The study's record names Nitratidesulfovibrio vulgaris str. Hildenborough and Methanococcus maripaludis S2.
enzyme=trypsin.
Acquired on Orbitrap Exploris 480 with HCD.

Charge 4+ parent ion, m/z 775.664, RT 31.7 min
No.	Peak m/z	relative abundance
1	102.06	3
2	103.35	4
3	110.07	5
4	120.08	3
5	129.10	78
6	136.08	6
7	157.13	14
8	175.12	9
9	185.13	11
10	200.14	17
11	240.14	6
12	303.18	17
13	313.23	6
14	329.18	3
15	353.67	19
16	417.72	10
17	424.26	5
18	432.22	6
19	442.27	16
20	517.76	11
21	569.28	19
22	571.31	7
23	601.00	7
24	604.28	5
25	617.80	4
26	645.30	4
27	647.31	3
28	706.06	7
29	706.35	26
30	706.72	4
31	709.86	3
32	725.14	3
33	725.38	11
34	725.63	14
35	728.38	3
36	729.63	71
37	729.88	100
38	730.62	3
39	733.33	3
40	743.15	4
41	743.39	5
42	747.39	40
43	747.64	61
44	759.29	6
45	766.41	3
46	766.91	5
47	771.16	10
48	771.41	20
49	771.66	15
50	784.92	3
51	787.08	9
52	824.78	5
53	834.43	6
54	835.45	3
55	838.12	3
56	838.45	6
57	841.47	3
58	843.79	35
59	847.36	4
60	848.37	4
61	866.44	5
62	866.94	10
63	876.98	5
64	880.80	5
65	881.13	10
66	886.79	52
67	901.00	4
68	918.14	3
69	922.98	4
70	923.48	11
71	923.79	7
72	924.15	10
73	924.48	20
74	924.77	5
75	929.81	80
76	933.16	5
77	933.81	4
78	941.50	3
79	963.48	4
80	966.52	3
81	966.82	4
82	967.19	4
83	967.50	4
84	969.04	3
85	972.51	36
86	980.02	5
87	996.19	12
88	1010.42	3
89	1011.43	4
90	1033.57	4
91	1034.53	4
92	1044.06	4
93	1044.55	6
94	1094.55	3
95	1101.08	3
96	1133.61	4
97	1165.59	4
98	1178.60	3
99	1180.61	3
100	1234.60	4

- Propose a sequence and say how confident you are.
  #1 IAKEEGLNEISDRLLAIAEAEKHHEQR [99%]

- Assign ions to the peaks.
  175.12 = y1 +R; 303.18 = y2 +Q; 432.22 = y3 +E; 569.28 = y4 +H; 706.35 = y5 +H; 353.67 = y5²⁺; 834.43 = y6 +K; 417.72 = y6²⁺; 963.48 = y7 +E; 1034.53 = y8 +A; 517.76 = y8²⁺; 1234.60 = y10 +AE; 617.80 = y10²⁺; 709.86 = y12²⁺ +AI; 766.41 = y13²⁺ +L; 901.00 = y15²⁺ +RL; 601.00 = y15³⁺; 706.06 = y18³⁺ +ISD; 787.08 = y20³⁺ +NE; 824.78 = y21³⁺ +L; 843.79 = y22³⁺ +G; 886.79 = y23³⁺ +E; 929.81 = y24³⁺ +E; 972.51 = y25³⁺ +K; 729.63 = y25⁴⁺; 996.19 = y26³⁺ +A; 747.39 = y26⁴⁺; 185.13 = b2 +IA; 313.23 = b3 +K; 442.27 = b4 +E; 571.31 = b5 +E; 728.38 = b13²⁺; 784.92 = b14²⁺ +L; 841.47 = b15²⁺ +L; 876.98 = b16²⁺ +A; 969.04 = b18²⁺ +IA; 1033.57 = b19²⁺ +E; 1133.61 = b21²⁺ +AE; 933.16 = b25³⁺; 424.26 = b4-H2O; 157.13 = a2; 771.16 = precursor-H2O⁴⁺; 771.41 = precursor-NH3⁴⁺; 200.14 = int. AK; 329.18 = int. AKE; 102.06 = imm(E); 110.07 = imm(H); 729.88 = y25⁴⁺ iso1; 747.64 = y26⁴⁺ iso1; 766.91 = y13²⁺ iso1; 771.66 = precursor-NH3⁴⁺ iso1